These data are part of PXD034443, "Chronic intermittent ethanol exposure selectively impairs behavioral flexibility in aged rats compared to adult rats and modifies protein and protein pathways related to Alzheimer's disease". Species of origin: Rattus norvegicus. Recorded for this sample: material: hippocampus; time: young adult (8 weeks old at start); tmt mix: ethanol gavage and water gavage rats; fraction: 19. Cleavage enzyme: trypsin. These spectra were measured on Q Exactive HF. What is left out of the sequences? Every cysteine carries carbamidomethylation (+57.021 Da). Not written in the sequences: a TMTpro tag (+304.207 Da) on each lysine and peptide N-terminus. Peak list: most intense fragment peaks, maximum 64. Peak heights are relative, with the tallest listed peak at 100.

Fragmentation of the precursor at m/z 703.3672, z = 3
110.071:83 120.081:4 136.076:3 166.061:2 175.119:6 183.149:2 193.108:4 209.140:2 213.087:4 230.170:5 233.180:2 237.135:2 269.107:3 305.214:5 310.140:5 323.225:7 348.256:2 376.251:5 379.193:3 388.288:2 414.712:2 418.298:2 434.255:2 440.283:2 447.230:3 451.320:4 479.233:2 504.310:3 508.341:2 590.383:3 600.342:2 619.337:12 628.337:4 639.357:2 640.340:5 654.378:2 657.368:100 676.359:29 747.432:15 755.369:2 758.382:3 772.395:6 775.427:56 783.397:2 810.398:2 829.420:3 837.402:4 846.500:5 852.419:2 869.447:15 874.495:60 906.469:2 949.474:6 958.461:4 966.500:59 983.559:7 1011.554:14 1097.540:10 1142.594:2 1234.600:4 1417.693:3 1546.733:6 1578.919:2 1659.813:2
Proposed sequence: AQDGVVHMPPDPLGNTR
ID confidence: 99%
Lower-ranked matches: none close
Modifications: only the fixed ones | Molecular formula: C84[13C]7H147N25[15N]2O28S | Calculated mass: 2107.0805 Da | Cleavages seen: 13 of 16 | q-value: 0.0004 | Organism: Rattus norvegicus
Assigned peaks: {"y1": 175.119, "y4": 447.230, "y6": 657.368, "y7": 772.395, "y8": 869.447, "y9": 966.500, "y10": 1097.540, "y11": 1234.600, "b1": 376.251, "b2": 504.310, "b3": 619.337, "b4": 676.359, "b5": 775.427, "b6": 874.495, "b7": 1011.554, "b8": 1142.594, "y6-18": 639.357, "y6-17": 640.340, "y7-17": 755.369, "y8-17": 852.419, "y9-17": 949.474, "a1": 348.256, "a5": 747.432, "a6": 846.500, "a7": 983.559, "int VH-28": 209.140, "int PD": 213.087, "int VH": 237.135, "int HM": 269.107, "int PPD": 310.140, "immonium H": 110.071, "tag ion": 305.214}